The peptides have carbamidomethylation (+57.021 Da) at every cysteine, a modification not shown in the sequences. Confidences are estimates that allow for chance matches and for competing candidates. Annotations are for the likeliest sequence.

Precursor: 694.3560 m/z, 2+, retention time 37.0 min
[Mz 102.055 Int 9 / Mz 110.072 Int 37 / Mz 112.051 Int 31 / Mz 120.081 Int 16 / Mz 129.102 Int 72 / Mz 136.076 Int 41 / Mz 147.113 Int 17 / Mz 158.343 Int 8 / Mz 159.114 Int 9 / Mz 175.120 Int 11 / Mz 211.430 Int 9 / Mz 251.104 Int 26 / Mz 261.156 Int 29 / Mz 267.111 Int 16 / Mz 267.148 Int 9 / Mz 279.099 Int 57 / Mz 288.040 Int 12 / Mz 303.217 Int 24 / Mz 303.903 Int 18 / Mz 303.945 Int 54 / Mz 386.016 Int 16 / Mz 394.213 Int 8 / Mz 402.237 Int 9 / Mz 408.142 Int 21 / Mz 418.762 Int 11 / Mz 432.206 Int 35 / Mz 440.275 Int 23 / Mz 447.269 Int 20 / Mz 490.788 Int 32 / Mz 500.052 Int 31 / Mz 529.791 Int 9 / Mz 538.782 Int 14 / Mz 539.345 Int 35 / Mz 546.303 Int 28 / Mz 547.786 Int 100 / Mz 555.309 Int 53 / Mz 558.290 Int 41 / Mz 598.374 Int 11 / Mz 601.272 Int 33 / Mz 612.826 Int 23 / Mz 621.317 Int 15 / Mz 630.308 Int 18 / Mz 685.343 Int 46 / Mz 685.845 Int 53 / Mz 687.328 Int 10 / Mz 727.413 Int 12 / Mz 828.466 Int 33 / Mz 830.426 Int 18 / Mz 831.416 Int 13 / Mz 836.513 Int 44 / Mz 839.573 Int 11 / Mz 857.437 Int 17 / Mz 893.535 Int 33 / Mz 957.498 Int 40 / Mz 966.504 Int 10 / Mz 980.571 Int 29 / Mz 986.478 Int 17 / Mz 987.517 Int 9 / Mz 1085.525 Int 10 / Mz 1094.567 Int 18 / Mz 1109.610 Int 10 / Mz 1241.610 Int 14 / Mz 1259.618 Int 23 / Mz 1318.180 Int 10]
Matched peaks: 147.11 (y1) | 261.16 (y2) | 558.29 (y5) | 687.33 (y6) | 857.44 (y8) | 986.48 (y9) | 1259.62 (y12) | 630.31 (y12^2) | 402.24 (b4) | 830.43 (b8) | 1241.61 (b12) | 129.10 (y1-H2O) | 685.34 (prec-H2O^2) | 685.85 (prec-NH3^2) | 102.06 (immonium E)
Interpretation: KSSVEGLEPAENK [secure, 99%]
Elemental formula: C58H98N16O23
Bond coverage: 7 of 12
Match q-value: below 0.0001
Taxon: Mus musculus
Residues the ladder does not order: S2-V4, G6-L7, P9-E11
Further peaks fit a co-eluting peptide: FFHETETPRPK (2+), giving 432.21 (b3) | 727.41 (y6) | 957.50 (y8) | 1094.57 (y9)

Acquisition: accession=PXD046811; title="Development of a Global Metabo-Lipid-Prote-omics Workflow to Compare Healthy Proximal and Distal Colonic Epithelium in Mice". The sample was prepared from Mus musculus. The sample: genotype: wild type; health: healthy. Proteins were proteolysed with trypsin. Spectra from Q Exactive HF-X, fragmentation method HCD.